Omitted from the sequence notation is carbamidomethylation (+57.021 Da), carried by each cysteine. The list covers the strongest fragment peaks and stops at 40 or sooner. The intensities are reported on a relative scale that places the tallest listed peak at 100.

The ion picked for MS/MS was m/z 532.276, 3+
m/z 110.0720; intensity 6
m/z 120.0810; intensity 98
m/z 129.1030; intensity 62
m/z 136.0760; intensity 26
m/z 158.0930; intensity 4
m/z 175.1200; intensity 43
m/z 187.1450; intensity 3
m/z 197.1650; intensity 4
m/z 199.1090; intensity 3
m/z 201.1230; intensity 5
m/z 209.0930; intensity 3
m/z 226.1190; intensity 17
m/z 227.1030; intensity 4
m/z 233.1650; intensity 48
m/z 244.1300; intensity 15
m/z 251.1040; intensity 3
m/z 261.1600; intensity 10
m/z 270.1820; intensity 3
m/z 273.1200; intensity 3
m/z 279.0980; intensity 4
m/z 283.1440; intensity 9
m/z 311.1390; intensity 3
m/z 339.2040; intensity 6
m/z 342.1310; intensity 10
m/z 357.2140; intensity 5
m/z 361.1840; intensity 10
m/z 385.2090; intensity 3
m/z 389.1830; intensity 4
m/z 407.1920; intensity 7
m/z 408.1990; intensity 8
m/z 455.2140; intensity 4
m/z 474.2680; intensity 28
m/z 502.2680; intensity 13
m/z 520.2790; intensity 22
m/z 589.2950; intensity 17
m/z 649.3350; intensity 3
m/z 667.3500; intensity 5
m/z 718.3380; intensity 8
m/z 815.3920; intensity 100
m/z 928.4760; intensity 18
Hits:
  LFYDKLPEDIADR (almost certain)
Calculated mass: 1593.8039 Da
Protein's organism: Neurospora crassa
Observed mass: 1593.806 Da
Annotated peaks: immonium F at 120.0810, immonium Y at 136.0760, y1-NH3 at 158.0930, y1 at 175.1200, int(PE-CO) at 199.1090, int(PE-H2O) at 209.0930, int(PE) at 227.1030, a2 at 233.1650, int(DK) at 244.1300, int(YD-CO) at 251.1040, b2 at 261.1600, y2-NH3 at 273.1200, int(YD) at 279.0980, int(FY-CO) at 283.1440, int(FY) at 311.1390, int(PED) at 342.1310, int(DKL) at 357.2140, y3 at 361.1840, int(YDK) at 407.1920, y7++ at 408.1990, int(LPED) at 455.2140, y4 at 474.2680, y9-NH3++ at 520.2790, y5 at 589.2950, b5-H2O at 649.3350, b5 at 667.3500, y6 at 718.3380, y7 at 815.3920, y8 at 928.4760

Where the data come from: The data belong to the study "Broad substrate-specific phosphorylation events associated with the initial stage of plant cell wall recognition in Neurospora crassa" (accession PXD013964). This one is from Neurospora crassa. Sample details: strain: FGSC 2489; genotype: wild type; medium: Vogel's salts, pre-grown on 2% sucrose; treatment: D-xylose; dose: 2 mM; time: 2 minute. Enzyme used for proteolysis: trypsin. Data were collected on Q Exactive.